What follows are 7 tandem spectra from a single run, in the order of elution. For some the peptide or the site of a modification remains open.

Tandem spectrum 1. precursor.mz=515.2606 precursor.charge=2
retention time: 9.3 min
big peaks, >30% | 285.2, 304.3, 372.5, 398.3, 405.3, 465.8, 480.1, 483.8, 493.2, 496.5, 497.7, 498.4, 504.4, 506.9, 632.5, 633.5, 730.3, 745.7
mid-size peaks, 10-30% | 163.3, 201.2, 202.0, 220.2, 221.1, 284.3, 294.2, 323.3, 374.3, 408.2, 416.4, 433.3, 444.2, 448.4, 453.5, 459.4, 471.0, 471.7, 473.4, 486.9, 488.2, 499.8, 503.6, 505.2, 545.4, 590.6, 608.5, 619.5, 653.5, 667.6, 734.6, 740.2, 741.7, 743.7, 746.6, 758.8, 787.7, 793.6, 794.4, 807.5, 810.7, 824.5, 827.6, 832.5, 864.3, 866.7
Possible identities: {"M[Oxidation]HLSQ[Deamidated]IQR": 0.60, "M[Oxidation]HLSQIQ[Deamidated]R": 0.30}
Too few site-determining ions to place the modification firmly.
Taxon: Rattus norvegicus
Interpreted peaks (best match):
416.4 → y3
545.4 → y4
632.5 → y5
745.7 → y6
285.2 → b2
398.3 → b3
633.5 → y5 isotope
746.6 → y6 isotope

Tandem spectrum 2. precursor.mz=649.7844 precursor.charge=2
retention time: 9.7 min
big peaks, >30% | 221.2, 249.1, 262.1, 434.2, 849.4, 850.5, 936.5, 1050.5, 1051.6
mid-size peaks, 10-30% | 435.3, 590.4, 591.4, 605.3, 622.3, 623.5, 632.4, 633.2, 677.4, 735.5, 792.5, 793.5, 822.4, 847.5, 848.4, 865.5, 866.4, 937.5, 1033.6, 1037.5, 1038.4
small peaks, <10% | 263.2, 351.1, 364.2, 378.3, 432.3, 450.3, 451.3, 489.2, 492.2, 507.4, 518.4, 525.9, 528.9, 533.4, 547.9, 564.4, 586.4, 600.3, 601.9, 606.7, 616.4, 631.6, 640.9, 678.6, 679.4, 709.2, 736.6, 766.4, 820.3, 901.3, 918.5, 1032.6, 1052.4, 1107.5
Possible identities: {"TFNSGDSGVGDSR": 0.99}
Taxon: Rattus norvegicus
Stretches of unproven order: T1-F2, G10-D11, S12-R13
Interpreted peaks:
262.1 → y2
434.2 → y4
533.4 → y5
590.4 → y6
677.4 → y7
792.5 → y8
849.4 → y9
936.5 → y10
1050.5 → y11
525.9 → y11++
249.1 → b2
450.3 → b4
622.3 → b6
709.2 → b7
766.4 → b8
865.5 → b9
1037.5 → b11
918.5 → y10-H2O
1033.6 → y11-NH3
432.3 → b4-H2O
489.2 → b5-H2O
605.3 → b6-NH3
847.5 → b9-H2O
848.4 → b9-NH3
1107.5 → b12-NH3
221.2 → a2
640.9 → parent-H2O++
435.3 → y4 isotope
591.4 → y6 isotope
623.5 → b6 isotope
678.6 → y7 isotope
793.5 → y8 isotope
866.4 → b9 isotope
937.5 → y10 isotope
1038.4 → b11 isotope
1051.6 → y11 isotope

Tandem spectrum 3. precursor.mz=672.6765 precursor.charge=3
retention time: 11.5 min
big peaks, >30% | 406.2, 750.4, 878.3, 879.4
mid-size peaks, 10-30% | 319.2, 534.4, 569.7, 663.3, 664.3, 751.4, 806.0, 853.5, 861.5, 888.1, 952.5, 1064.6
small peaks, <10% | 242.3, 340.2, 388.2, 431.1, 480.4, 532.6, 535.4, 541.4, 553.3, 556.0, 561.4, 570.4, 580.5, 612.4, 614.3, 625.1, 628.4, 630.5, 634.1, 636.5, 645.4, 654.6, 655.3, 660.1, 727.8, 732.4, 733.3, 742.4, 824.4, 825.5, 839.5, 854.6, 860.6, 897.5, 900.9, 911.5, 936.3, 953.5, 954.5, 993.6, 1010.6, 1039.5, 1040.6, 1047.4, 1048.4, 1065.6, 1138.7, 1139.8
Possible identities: {"KLPPGSW[Oxidation]AVSVQSEQSGSR": 0.60, "KLPP[Oxidation]GSWAVSVQSEQSGSR": 0.10}
Too few site-determining ions to place the modification firmly.
Interpreted peaks (best match):
319.2 → y3
406.2 → y4
534.4 → y5
663.3 → y6
750.4 → y7
878.3 → y8
1064.6 → y10
839.5 → y16++
888.1 → y17++
242.3 → b2
580.5 → b6
853.5 → b8
952.5 → b9
1039.5 → b10
1138.7 → b11
569.7 → b11++
634.1 → b12++
806.0 → b15++
388.2 → y4-H2O
645.4 → y6-H2O
732.4 → y7-H2O
861.5 → y8-NH3
535.4 → y5 isotope
664.3 → y6 isotope
751.4 → y7 isotope
854.6 → b8 isotope
953.5 → b9 isotope
1065.6 → y10 isotope
1139.8 → b11 isotope

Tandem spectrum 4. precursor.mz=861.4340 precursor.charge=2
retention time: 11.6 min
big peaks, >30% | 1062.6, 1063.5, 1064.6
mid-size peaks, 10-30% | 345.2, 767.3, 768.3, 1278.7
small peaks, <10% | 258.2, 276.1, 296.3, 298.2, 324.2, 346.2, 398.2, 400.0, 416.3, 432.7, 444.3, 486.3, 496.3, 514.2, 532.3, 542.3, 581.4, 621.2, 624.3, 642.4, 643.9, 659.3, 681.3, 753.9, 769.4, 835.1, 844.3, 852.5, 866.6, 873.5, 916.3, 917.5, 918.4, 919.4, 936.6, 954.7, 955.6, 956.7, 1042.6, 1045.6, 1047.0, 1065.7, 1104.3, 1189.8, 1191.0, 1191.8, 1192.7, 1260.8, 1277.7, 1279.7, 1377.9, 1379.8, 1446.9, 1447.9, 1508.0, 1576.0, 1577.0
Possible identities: {"SQEVSKPVVSFEQ[Deamidated]EK": 0.90}
Taxon: Rattus norvegicus
Stretches of unproven order: S1-E3, P7-V9, F11-Q13
Interpreted peaks:
276.1 → y2
681.3 → y5
768.3 → y6
1063.5 → y9
1191.8 → y10
1278.7 → y11
1377.9 → y12
345.2 → b3
444.3 → b4
659.3 → b6
954.7 → b9
1446.9 → b13
1576.0 → b14
258.2 → y2-H2O
1045.6 → y9-H2O
1260.8 → y11-H2O
514.2 → b5-NH3
642.4 → b6-NH3
936.6 → b9-H2O
416.3 → a4
852.5 → parent-H2O++
769.4 → y6 isotope
955.6 → b9 isotope
1064.6 → y9 isotope
1192.7 → y10 isotope
1279.7 → y11 isotope
1447.9 → b13 isotope
1577.0 → b14 isotope

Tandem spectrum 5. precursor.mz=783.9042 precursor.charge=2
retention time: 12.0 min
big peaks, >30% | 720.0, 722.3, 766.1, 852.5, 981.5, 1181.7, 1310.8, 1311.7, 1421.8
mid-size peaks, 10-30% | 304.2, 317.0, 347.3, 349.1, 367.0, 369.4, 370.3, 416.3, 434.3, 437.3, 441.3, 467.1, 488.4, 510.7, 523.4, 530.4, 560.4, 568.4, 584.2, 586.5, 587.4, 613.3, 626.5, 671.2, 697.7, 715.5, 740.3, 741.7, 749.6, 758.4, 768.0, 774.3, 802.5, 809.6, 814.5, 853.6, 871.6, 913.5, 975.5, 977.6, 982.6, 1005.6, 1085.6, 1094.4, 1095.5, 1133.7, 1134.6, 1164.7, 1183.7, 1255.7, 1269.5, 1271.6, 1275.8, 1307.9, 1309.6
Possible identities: {"KKESLESW[Oxidation]ESSLK": 0.70}
Interpreted peaks:
347.3 → y3
434.3 → y4
852.5 → y7
981.5 → y8
1181.7 → y10
1310.8 → y11
720.0 → y12++
586.5 → b5
715.5 → b6
802.5 → b7
1133.7 → b9
416.3 → y4-H2O
568.4 → b5-H2O
853.6 → y7 isotope
982.6 → y8 isotope

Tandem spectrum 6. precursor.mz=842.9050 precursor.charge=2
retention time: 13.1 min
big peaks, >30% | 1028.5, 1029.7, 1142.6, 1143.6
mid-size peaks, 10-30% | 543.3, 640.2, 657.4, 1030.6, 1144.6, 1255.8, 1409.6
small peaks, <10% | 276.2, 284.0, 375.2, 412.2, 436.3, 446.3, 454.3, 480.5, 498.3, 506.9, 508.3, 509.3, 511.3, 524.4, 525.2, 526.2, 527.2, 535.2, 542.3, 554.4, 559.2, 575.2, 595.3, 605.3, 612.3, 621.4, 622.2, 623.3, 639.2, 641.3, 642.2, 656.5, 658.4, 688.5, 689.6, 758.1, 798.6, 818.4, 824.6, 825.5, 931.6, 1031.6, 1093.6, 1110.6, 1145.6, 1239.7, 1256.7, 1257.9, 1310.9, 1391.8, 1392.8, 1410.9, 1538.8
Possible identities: {"N[Deamidated]GEQLNPDQLEAVEK": 0.70, "NGEQ[Deamidated]LNPDQLEAVEK": 0.15, "NGEQLN[Deamidated]PDQLEAVEK": 0.10}
Too few site-determining ions to place the modification firmly.
Taxon: Rattus norvegicus
Interpreted peaks (best match):
276.2 → y2
375.2 → y3
446.3 → y4
575.2 → y5
688.5 → y6
931.6 → y8
1028.5 → y9
1142.6 → y10
1255.8 → y11
543.3 → b5
657.4 → b6
1110.6 → b10
1239.7 → b11
1409.6 → b13
1538.8 → b14
798.6 → y7-H2O
284.0 → b3-H2O
412.2 → b4-H2O
525.2 → b5-H2O
526.2 → b5-NH3
639.2 → b6-H2O
640.2 → b6-NH3
1093.6 → b10-NH3
1391.8 → b13-H2O
641.3 → b6-NH3 isotope
1256.7 → y11 isotope

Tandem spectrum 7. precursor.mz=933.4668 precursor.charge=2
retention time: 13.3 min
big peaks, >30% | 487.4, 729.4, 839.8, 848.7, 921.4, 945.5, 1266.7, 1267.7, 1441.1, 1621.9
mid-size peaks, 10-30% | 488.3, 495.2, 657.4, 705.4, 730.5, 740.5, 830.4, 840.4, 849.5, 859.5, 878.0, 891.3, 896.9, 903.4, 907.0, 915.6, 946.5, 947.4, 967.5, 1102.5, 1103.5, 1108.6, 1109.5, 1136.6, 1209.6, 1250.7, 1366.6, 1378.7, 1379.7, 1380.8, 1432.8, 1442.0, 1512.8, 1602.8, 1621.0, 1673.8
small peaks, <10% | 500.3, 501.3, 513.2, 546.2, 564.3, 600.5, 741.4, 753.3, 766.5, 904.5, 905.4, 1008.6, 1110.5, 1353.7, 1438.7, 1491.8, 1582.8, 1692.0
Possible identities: {"GLPSASSGTYSQ[Deamidated]LQLQ[Deamidated]AR": 0.60, "GLPSASSGTYSQLQ[Deamidated]LQ[Deamidated]AR": 0.25, "GLPSASSGTYSQ[Deamidated]LQ[Deamidated]LQAR": 0.05}
Too few site-determining ions to place the modification firmly.
Taxon: Rattus norvegicus
Interpreted peaks (best match):
488.3 → y4
729.4 → y6
945.5 → y8
1108.6 → y9
1209.6 → y10
1266.7 → y11
1353.7 → y12
848.7 → y16++
513.2 → b6
600.5 → b7
657.4 → b8
921.4 → b10
1008.6 → b11
1250.7 → b13
1378.7 → b14
1491.8 → b15
1692.0 → b17
840.4 → y7-H2O
495.2 → b6-H2O
903.4 → b10-H2O
1602.8 → b16-H2O
1673.8 → b17-H2O
730.5 → y6 isotope
904.5 → b10-H2O isotope
946.5 → y8 isotope
1267.7 → y11 isotope

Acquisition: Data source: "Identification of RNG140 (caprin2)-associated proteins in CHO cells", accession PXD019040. The sample material stems from Rattus norvegicus. The study looks for proteins that associate with the RNA-binding protein RNG140 (caprin2), which is involved in translational regulation. CHO cells stably expressing GFP or RNG140-GFP were immunoprecipitated with anti-GFP, and the co-precipitated proteins were identified by mass spectrometry. Sample details: strain: CHO; material: cells; genotype: stable expression of RNG140-GFP; treatment: anti-GFP immunoprecipitation; extract: immunoprecipitate, in-gel trypsin digest. Protein digestion was performed with trypsin. MS used: LTQ Orbitrap Elite. MS2 resolution: low (0.5 m/z tolerance).